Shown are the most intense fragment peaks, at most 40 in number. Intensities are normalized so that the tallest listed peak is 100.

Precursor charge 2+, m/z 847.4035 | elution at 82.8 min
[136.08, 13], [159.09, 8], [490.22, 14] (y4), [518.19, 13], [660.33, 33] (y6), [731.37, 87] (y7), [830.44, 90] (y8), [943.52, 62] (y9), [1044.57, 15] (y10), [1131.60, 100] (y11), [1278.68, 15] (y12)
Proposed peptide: ADDNFSTIVAAVEEGR
Assignment confidence: secure, 99%
Modified residues: none | Formula: C71H112N20O28 | Monoisotopic mass: 1692.7955 Da | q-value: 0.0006 | Precursor neutral mass: 1692.792 Da | Cleavage: one end was not made by the enzyme | Order not shown by the fragments: A1-N4, A11-V12, E13-R16

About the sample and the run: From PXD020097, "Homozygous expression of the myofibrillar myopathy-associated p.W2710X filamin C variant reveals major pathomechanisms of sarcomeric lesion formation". Taxonomy: Mus musculus. The sample: material: soleus muscle fiber sarcoplasm, laser-microdissected; extract: tryptic digest. Proteins were proteolysed with trypsin. The peptides were measured on Q Exactive.